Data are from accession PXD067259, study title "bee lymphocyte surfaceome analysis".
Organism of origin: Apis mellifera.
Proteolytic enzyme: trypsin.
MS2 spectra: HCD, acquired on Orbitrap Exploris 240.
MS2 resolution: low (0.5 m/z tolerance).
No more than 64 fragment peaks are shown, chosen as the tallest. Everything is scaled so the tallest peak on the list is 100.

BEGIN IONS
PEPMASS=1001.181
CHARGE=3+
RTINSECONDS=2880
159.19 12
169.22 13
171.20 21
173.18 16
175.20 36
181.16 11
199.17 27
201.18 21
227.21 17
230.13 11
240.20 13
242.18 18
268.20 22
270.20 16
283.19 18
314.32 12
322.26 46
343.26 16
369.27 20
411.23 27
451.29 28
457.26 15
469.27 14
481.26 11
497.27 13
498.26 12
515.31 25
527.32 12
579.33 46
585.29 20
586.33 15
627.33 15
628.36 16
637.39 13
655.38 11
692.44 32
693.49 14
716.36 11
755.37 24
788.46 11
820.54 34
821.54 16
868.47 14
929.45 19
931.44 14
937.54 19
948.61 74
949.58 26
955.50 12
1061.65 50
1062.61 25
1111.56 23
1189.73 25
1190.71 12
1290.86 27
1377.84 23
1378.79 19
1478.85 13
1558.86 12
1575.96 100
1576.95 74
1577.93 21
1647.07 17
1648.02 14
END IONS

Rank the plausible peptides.
SSPANQSEQISLLAPTSTQIQQIQEFR
Estimated probability: 0.99
Lower-ranked matches: none close

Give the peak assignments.
175.20 (y1 or b2) | 322.26 (y2) | 343.26 (b4) | 451.29 (y3) | 457.26 (b5) | 579.33 (y4) | 585.29 (b6) | 655.38 (b7-NH3) | 692.44 (y5) | 693.49 (y5 M+1) | 788.46 (y13 2+) | 820.54 (y6) | 821.54 (y6 M+1) | 929.45 (b9) | 948.61 (y7) | 949.58 (y7 M+1) | 1061.65 (y8) | 1062.61 (y8 M+1) | 1111.56 (b11-H2O) | 1189.73 (y9) | 1190.71 (y9 M+1) | 1290.86 (y10) | 1377.84 (y11) | 1378.79 (y11 M+1) | 1478.85 (y12) | 1558.86 (y13-NH3) | 1575.96 (y13) | 1576.95 (y13 M+1) | 1647.07 (y14) | 1648.02 (y14 M+1)